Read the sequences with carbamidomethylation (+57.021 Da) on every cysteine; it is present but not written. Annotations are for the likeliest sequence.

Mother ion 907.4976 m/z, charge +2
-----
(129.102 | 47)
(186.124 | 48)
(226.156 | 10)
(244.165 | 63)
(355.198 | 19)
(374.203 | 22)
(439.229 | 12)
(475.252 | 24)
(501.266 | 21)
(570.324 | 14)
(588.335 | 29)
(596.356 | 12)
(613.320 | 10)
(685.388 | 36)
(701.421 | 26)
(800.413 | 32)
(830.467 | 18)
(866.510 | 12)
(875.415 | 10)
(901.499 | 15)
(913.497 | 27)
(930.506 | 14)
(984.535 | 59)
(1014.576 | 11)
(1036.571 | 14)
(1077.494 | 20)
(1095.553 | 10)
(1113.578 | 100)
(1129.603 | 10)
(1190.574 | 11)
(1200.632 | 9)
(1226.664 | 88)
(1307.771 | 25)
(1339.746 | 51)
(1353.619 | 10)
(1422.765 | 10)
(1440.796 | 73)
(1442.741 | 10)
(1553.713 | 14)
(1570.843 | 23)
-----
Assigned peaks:
ion	m/z
y(10)	1113.58
y(11)	1226.66
y(13)	1440.80
y(2)	244.17
y(9)	984.54
y(12)	1339.75
int. GK	186.12
y(1)-H2O	129.10
y(6)	685.39
y(7)	800.41
b(6)	588.34
y(8)	913.50
b(7)	701.42
b(5)	475.25
b(15)	1570.84
b(4)	374.20
y(4)	501.27
y(3)-NH3	355.20
b(8)	830.47
b(9)	901.50
b(6)-H2O	570.32
b(10)	1014.58
y(2)-H2O	226.16
b(11)	1129.60
Possible sequences:
#1 STGKTLLEAIDAIEQPK, confident
Modified residues: none
Formula: C79H136N20O28
Monoisotopic mass: 1812.9833 Da
Error: -1.5 ppm
Intensity explained: 81%
Taxon: Sordaria macrospora

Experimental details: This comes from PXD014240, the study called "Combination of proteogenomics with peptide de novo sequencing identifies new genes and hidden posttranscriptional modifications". Sample source (organism): Sordaria macrospora. The protein sample was treated with trypsin for digestion.